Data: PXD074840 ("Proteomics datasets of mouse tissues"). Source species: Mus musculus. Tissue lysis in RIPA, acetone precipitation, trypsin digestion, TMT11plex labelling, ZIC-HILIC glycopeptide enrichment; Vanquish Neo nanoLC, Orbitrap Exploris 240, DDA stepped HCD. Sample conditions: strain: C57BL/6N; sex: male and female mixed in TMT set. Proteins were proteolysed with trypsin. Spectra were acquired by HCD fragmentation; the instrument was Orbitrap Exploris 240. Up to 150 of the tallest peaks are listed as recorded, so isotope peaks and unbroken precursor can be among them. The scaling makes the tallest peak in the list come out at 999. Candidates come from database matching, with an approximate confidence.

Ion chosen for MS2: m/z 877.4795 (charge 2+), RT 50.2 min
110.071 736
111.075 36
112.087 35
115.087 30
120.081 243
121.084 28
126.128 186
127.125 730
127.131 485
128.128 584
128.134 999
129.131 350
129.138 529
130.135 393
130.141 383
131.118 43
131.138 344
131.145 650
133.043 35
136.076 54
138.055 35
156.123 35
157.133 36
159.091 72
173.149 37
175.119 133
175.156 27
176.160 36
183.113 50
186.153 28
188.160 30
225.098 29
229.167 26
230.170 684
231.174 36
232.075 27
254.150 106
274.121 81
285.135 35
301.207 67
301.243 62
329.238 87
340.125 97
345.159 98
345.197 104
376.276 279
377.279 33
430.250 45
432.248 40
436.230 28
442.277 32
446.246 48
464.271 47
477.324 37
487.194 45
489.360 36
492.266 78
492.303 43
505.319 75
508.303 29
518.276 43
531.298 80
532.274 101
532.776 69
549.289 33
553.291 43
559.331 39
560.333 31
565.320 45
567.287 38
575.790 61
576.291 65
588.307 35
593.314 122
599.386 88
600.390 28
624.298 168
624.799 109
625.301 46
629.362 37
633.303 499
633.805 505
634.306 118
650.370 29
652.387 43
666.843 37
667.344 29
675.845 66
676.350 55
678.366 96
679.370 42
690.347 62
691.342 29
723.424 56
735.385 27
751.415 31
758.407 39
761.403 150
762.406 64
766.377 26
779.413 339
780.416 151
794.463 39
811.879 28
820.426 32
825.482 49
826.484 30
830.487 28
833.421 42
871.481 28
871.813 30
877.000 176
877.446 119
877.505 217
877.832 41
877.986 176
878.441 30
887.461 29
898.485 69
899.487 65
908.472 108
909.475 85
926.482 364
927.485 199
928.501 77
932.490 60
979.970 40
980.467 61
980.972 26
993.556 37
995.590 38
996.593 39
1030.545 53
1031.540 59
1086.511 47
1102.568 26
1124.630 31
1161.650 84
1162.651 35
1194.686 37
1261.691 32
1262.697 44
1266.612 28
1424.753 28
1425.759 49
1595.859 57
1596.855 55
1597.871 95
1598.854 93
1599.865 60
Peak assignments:
y1	376.28
y2	505.32
y3	652.39
y4	723.42
y5	794.46
y7	993.56
y9	1161.65
y10	1262.70
b1	345.20
b2	492.27
b3	593.31
b5	761.40
b8	1031.54
b9	1102.57
a2	464.27
a3	565.32
immonium F	120.08
whole tag	230.17
reporter ion	126.13
reporter ion	127.13
reporter ion	127.13
reporter ion	128.13
reporter ion	128.13
reporter ion	129.13
reporter ion	129.14
reporter ion	130.14
reporter ion	130.14
reporter ion	131.14
reporter ion	131.15
immonium F M+1	121.08
whole tag M+1	231.17
y1 M+1	377.28
b5 M+1	762.41
y9 M+1	1162.65
Leading candidate: [TMT6plex]-DFTPAAQAAFQ[Deamidated]K[TMT6plex] 0.99
Modifications: a TMT 6/10/11-plex tag on the N-terminus, deamidation on Q11 and a TMT 6/10/11-plex tag on K12; Elemental formula: C75[13C]8H126N16[15N]2O23; Theoretical neutral mass: 1752.9452 Da; Precursor mass error: -0.4 ppm; Bonds covered: 9 of 11; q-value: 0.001; Measured neutral mass: 1752.944 Da; Residues whose order the peaks leave open: P4-A5, A6-Q7